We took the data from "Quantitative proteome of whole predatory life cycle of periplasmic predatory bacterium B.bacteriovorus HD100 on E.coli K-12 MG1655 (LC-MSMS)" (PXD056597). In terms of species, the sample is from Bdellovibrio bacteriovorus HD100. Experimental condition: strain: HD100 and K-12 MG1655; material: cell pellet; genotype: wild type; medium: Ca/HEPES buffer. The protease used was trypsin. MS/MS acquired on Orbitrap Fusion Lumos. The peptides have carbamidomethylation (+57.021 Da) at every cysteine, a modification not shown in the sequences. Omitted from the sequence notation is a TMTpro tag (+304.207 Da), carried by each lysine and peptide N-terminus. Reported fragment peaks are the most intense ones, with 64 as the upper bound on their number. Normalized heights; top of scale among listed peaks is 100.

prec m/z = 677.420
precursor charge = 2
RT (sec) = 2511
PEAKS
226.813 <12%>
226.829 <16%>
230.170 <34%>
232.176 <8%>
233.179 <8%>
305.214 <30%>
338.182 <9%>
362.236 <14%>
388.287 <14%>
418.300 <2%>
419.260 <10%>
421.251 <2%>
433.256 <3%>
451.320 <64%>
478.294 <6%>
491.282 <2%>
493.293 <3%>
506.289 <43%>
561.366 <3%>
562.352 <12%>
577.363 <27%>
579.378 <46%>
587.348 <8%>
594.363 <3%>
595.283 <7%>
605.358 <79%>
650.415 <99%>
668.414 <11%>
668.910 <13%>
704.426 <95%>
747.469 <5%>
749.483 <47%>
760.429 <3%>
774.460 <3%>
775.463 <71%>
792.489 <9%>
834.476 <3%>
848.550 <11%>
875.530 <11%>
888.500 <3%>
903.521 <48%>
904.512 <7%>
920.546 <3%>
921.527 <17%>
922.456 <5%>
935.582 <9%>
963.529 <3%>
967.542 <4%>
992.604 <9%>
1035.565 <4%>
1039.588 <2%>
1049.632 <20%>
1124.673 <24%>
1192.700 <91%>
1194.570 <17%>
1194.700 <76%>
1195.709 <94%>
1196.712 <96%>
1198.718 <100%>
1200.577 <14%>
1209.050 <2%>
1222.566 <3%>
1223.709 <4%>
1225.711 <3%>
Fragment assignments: y1 at 451.320 | y2 at 579.378 | y3 at 650.415 | y4 at 749.483 | y5 at 848.550 | y6 at 935.582 | y7 at 992.604 | b1 at 362.236 | b2 at 419.260 | b3 at 506.289 | b4 at 605.358 | b5 at 704.426 | b6 at 775.463 | b7 at 903.521 | y2-H2O at 561.366 | y2-NH3 at 562.352 | b4-H2O at 587.348 | a3 at 478.294 | a4 at 577.363 | a6 at 747.469 | a7 at 875.530 | precursor-H2O++ at 668.414 | precursor-NH3++ at 668.910 | whole tag at 305.214
Likeliest peptide: GGSVVAQK (99%)
Intensity explained: 51%
Backbone bonds with an ion: 7 of 7
Source protein: DUF4097 domain-containing protein (Bd2093, Q6MLC0)
Protein's organism: Bdellovibrio bacteriovorus
Order not fixed by the main ion series: none